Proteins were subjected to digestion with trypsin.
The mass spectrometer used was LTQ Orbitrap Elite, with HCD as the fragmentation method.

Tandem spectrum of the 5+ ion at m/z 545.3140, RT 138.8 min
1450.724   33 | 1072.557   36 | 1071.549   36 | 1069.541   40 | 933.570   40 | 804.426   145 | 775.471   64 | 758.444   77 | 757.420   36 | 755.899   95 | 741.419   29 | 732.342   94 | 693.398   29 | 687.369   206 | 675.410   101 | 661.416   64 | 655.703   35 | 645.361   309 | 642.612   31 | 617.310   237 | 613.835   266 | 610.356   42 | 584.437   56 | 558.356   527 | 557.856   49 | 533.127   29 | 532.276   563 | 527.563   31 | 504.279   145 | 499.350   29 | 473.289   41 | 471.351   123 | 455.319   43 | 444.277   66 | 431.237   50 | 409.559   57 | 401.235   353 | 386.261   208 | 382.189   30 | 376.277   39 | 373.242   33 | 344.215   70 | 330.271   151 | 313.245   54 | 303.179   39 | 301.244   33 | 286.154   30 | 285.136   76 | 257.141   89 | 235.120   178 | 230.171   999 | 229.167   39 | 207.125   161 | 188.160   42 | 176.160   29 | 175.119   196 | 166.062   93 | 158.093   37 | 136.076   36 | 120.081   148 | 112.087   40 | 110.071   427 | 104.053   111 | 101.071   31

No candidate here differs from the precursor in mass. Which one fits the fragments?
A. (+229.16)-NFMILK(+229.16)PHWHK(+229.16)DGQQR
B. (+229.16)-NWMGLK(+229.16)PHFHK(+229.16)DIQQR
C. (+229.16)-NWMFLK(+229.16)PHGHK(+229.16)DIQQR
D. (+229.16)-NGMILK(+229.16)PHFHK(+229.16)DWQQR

D. b and y ions with a match: 4 for A, 4 for B, 4 for C and 18 for D.

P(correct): 0.99
Fragment annotation:
ion	m/z
y1	175.119
y2	303.179
y3	431.237
y5	732.342
y7^2	613.835
y7^3	409.559
y8^2	687.369
y9^2	755.899
y10^2	804.426
y11^3	655.703
y12^3	693.398
b1	344.215
b2	401.235
b3	532.276
b4	645.361
b5	758.444
b6^2	558.356
b8^2	675.410
y1-NH3	158.093
y2-NH3	286.154
b5-NH3	741.419
a2	373.242
a3	504.279
internal PH-CO	207.125
internal PH	235.120
internal HF-CO	257.141
internal HF	285.136
internal PHF	382.189
internal K(+229.16)P	455.319
internal LK(+229.16)	471.351
internal ILK(+229.16)	584.437
internal HK(+229.16)D	610.356
internal FHK(+229.16)D	757.420
immonium Q	101.071
immonium M	104.053
immonium H	110.071
immonium R-NH3	112.087
immonium F	120.081
cleaved tag	230.171